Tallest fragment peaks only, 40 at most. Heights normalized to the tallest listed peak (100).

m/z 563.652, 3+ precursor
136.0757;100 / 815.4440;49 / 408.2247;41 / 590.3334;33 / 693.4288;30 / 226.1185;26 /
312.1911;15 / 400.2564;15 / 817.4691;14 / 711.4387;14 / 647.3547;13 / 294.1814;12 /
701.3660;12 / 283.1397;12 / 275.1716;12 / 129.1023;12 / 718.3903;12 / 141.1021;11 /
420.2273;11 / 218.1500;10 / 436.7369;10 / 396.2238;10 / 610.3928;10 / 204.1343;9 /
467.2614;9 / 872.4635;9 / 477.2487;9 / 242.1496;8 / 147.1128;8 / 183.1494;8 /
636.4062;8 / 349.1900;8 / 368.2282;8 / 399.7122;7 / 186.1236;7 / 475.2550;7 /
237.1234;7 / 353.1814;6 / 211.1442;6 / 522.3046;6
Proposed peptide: (+57.02)-KLTPITYPQGLAMAK
How sure: fair, 70%
Runners-up: K(+57.02)LTPITYPQGLAMAK (speculative, 20%)
Localization is not certain.
Protein match: Ras-related C3 botulinum toxin substrate 1 (RAC1, P63000)
Location: 133-147
Peak assignments, taking the likeliest candidate:
136.0757;100 "Imm-Y" / 815.4440;49 "y8" / 408.2247;41 "y8^2+" / 590.3334;33 "y6" / 693.4288;30 "b6-18" / 226.1185;26 "internal PQ" /
312.1911;15 "internal LTP" / 400.2564;15 "b3" / 817.4691;14 "?" / 711.4387;14 "b6" / 647.3547;13 "?" / 294.1814;12 "internal LTP-18" /
701.3660;12 "y7-17" / 283.1397;12 "internal PQG" / 275.1716;12 "?" / 129.1023;12 "y1-18" / 718.3903;12 "y7" / 141.1021;11 "b2-18^2+" /
420.2273;11 "y4" / 218.1500;10 "y2" / 436.7369;10 "?" / 396.2238;10 "internal PQGL" / 610.3928;10 "b5" / 204.1343;9 "?" /
467.2614;9 "internal PQGLA" / 872.4635;9 "?" / 477.2487;9 "?" / 242.1496;8 "internal GLA" / 147.1128;8 "y1" / 183.1494;8 "internal PI-28" /
636.4062;8 "?" / 349.1900;8 "y3" / 368.2282;8 "?" / 399.7122;7 "y8-17^2+" / 186.1236;7 "b1" / 475.2550;7 "internal PITY" /
237.1234;7 "?" / 353.1814;6 "?" / 211.1442;6 "internal PI" / 522.3046;6 "?"

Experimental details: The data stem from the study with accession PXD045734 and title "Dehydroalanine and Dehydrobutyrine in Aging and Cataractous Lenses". Material from Homo sapiens was analysed. Experimental condition: material: lens fiber cells; extract: urea-insoluble fraction. Digestion of the proteins employed trypsin. Mass spectrometer Q Exactive, fragmentation HCD.